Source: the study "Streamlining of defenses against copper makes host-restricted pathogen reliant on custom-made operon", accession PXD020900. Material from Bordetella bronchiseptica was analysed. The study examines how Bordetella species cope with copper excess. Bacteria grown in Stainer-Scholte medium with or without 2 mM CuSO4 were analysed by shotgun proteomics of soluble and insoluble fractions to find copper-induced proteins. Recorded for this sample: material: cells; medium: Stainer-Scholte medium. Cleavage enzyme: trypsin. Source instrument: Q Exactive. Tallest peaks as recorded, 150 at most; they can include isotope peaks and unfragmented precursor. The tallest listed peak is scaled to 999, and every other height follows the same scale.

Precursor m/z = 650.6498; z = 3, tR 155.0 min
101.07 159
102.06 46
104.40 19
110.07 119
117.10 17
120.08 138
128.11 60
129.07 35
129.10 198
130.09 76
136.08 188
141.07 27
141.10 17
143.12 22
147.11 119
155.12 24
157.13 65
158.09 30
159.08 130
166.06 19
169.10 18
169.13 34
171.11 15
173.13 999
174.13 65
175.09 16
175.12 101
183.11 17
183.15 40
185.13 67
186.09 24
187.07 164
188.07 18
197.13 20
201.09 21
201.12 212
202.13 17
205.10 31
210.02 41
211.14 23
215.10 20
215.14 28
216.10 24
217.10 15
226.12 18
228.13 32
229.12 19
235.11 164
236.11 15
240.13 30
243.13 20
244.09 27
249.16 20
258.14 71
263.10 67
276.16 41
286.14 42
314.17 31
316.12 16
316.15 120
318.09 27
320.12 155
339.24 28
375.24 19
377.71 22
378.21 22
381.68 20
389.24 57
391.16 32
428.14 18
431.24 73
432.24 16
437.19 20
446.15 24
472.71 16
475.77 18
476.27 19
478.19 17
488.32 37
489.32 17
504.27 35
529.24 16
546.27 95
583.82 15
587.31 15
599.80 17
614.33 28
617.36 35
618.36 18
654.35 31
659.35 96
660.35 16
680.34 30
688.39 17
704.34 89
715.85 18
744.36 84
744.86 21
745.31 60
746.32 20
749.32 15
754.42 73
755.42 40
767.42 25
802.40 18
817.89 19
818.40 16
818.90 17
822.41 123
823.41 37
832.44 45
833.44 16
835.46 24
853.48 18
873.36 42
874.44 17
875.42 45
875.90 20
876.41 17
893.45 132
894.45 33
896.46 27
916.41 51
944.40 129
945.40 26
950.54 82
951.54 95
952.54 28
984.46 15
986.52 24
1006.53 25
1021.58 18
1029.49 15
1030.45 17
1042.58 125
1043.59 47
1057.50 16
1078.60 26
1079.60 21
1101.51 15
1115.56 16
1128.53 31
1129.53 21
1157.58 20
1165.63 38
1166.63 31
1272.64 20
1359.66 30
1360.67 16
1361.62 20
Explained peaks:
- y_1, 147.11
- y_2, 276.16
- y_3, 389.24
- y_4, 504.27
- y_6, 704.34
- y_7, 832.44
- y_9, 1042.58
- y_11, 1272.64
- y_12, 1359.66
- y_12^2, 680.34
- y_13^2, 715.85
- y_14^2, 744.36
- y_15^2, 817.89
- y_16^2, 875.42
- b_2, 201.12
- b_3, 316.15
- y_1-H2O, 129.10
- y_1-NH3, 130.09
- y_2-H2O, 258.14
- b_2-H2O, 183.11
- a_2, 173.13
- internal GAS, 216.10
- internal AED, 316.12
- internal SDD, 318.09
- internal DFG, 320.12
- internal PLK, 339.24
- internal DFGA, 391.16
- internal PLKAED, 654.35
- imm E, 102.06
- imm F, 120.08
- a_2 M+1, 174.13
- b_2 M+1, 202.13
- y_14^2 M+1, 744.86
- y_15^2 M+1, 818.40
- y_15^2 M+2, 818.90
- y_7 M+1, 833.44
- y_9 M+1, 1043.59
- y_12 M+1, 1360.67
Best candidate: TVDFGASDDPLKAEDLEK
Match confidence: 0.99
Also possible: none found
Mods: none
Chemical formula: C84H132N20O33
Calculated monoisotopic mass: 1948.9266 Da
Mass error: +0.5 ppm
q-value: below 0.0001
Protein match: Phosphate-binding protein PstS (pstS, A0ABR4RAZ4)
Protein positions: 72-89
Protein's organism: Bordetella bronchiseptica
Measured neutral mass: 1948.928 Da